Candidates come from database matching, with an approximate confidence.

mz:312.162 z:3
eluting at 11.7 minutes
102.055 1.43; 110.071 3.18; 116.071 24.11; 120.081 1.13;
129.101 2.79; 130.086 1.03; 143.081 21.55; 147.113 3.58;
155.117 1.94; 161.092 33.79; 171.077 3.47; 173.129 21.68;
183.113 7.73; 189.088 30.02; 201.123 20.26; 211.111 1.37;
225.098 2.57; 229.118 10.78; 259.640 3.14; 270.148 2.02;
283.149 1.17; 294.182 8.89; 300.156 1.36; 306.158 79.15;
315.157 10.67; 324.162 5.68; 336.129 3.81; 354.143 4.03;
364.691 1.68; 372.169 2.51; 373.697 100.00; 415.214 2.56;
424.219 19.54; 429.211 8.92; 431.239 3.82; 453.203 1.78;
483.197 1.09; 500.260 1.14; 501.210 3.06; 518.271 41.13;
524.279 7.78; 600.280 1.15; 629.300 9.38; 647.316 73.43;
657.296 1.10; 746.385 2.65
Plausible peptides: {"STVESHFK": 0.99}
Monoisotopic mass: 933.4556 Da
Matched intensity: 88%
Cleavages seen: 7 of 7
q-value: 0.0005
Observed mass: 933.464 Da
Residues whose order the peaks leave open: none
Annotated peaks: 102.055 (Imm-E), 110.071 (Imm-H), 120.081 (Imm-F), 129.101 (y1-H2O), 130.086 (y1-NH3), 147.113 (y1), 161.092 (a2), 171.077 (b2-H2O), 173.129 (int(TV-CO)), 183.113 (int(TV-H2O)), 189.088 (b2), 201.123 (int(TV)), 225.098 (int(SH)), 229.118 (int(VE)), 259.640 (y4^2+), 270.148 (b3-H2O), 283.149 (y7^3+), 294.182 (y2), 306.158 (p-H2O^3+), 315.157 (y5-H2O^2+), 324.162 (y5^2+), 336.129 (int(ESH-H2O)), 354.143 (int(ESH)), 364.691 (y6-H2O^2+), 372.169 (int(SHF)), 373.697 (y6^2+), 415.214 (y7-H2O^2+), 424.219 (y7^2+), 431.239 (y3), 500.260 (y4-H2O), 501.210 (int(ESHF)), 518.271 (y4), 629.300 (y5-H2O), 647.316 (y5), 746.385 (y6)

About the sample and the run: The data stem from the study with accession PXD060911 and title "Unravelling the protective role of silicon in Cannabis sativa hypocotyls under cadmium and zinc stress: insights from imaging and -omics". The sample material stems from Cannabis sativa. Experimental condition: material: hypocotyl; treatment: cadmium + silicon. The proteins had been digested by trypsin. Setup: TripleTOF 6600, CID.